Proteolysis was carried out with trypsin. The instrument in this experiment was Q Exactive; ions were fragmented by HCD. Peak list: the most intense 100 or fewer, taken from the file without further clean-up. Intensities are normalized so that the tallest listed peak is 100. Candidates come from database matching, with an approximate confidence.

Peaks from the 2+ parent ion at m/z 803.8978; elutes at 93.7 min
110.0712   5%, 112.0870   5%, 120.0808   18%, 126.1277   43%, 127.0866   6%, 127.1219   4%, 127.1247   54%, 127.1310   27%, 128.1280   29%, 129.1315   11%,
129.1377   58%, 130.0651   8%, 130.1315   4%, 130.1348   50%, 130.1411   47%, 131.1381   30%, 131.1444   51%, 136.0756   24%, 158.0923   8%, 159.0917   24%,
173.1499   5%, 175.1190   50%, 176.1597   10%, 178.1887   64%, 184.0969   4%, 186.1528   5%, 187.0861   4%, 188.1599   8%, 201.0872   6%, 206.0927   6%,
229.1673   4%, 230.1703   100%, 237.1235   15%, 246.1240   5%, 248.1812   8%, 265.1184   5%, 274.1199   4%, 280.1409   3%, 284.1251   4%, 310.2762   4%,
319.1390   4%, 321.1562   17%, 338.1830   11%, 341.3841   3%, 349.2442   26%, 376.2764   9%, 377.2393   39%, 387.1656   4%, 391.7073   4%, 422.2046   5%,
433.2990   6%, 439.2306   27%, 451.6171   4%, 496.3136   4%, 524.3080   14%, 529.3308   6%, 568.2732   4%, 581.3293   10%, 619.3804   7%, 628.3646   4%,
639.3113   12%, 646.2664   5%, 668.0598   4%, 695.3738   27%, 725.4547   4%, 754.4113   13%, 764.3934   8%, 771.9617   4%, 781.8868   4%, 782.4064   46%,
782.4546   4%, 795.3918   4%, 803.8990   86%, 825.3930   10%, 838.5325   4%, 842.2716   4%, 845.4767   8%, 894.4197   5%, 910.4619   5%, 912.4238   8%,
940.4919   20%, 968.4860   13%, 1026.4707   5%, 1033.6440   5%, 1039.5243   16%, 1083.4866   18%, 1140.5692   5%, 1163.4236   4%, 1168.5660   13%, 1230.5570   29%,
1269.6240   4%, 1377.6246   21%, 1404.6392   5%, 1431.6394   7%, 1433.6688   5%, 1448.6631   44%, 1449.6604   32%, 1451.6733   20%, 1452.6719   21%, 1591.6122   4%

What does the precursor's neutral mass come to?
First m/z − 1.00728, then × 2: 1605.781 Da.

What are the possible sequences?
(tmt)-FFGNSWAETYR
Certainty: 99%

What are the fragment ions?
230.1703: whole tag
803.8990: parent(2+)
129.1377: reporter
127.1247: reporter
131.1444: reporter
130.1348: reporter
175.1190: y1
130.1411: reporter
782.4064: b5
126.1277: reporter
377.2393: b1
131.1381: reporter
1230.5570: y10
128.1280: reporter
127.1310: reporter
439.2306: y3
695.3738: b4
349.2442: a1
136.0756: imm Y
159.0917: imm W
940.4919: a6
1083.4866: y9
120.0808: imm F
321.1562: y2-17
1039.5243: b7
237.1235: internal TY-28
524.3080: b2
1168.5660: b8
754.4113: a5
968.4860: b6
639.3113: y5
338.1830: y2
129.1315: reporter
825.3930: y6
581.3293: b3
158.0923: y1-17
912.4238: y7
764.3934: b5-18
201.0872: internal AE
265.1184: internal TY
246.1240: internal SW-28
894.4197: y7-18
1026.4707: y8
1140.5692: a8
112.0870: imm R-17
422.2046: y3-17
568.2732: y4
496.3136: a2
319.1390: internal FGN
1269.6240: b9
274.1199: internal SW
127.1219: reporter
795.3918: parent-17(2+)
387.1656: internal WAE
130.1315: reporter

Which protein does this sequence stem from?
Aflatoxin B1 aldehyde reductase member 2 (AKR7A2, O43488), residues 251 to 261.

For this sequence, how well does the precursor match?
Calculation gives m/z 803.8962, hence an error of +2.0 ppm.

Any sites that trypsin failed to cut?
There are none.

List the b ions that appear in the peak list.
b1, b2, b3, b4, b5, b6, b7, b8 and b9.